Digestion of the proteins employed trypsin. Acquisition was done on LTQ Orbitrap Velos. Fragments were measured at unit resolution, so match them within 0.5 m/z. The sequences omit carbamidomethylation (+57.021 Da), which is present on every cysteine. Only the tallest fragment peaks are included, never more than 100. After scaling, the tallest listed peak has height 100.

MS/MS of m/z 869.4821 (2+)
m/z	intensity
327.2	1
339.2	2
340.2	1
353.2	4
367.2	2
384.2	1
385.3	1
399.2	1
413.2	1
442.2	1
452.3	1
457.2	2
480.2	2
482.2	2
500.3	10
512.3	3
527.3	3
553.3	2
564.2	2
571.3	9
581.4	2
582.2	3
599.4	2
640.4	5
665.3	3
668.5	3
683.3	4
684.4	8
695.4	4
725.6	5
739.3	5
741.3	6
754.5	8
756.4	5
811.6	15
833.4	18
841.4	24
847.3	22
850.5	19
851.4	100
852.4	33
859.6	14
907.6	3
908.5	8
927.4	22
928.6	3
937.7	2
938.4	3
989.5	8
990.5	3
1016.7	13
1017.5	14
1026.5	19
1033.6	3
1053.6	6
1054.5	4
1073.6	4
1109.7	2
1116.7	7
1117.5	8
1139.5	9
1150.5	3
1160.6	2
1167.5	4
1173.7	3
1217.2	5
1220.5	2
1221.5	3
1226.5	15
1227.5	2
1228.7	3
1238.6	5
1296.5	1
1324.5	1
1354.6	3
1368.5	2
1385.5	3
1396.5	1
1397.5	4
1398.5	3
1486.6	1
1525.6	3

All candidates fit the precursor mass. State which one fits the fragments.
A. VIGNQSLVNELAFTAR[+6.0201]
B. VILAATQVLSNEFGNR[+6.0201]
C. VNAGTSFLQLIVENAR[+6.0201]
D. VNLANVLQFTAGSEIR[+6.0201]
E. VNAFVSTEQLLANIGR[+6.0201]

Option A. Series b and y, matched ions: 19 for A, 1 for B, 2 for C, 7 for D and 0 for E.

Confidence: 99%
Fragment ions:
| m/z | ion |
|---|---|
| 353.2 | y3 |
| 384.2 | b4 |
| 482.2 | y4-H2O |
| 500.3 | y4 |
| 512.3 | b5 |
| 553.3 | y5-H2O |
| 571.3 | y5 |
| 581.4 | b6-H2O |
| 582.2 | b6-NH3 |
| 695.4 | b7-NH3 |
| 754.5 | y14-H2O++ |
| 907.6 | b9-H2O |
| 908.5 | b9-NH3 |
| 927.4 | y8 |
| 928.6 | y8 13C |
| 1026.5 | y9 |
| 1054.5 | b10 |
| 1139.5 | y10 |
| 1150.5 | b11-NH3 |
| 1167.5 | b11 |
| 1221.5 | b12-NH3 |
| 1226.5 | y11 |
| 1227.5 | y11 13C |
| 1238.6 | b12 |
| 1354.6 | y12 |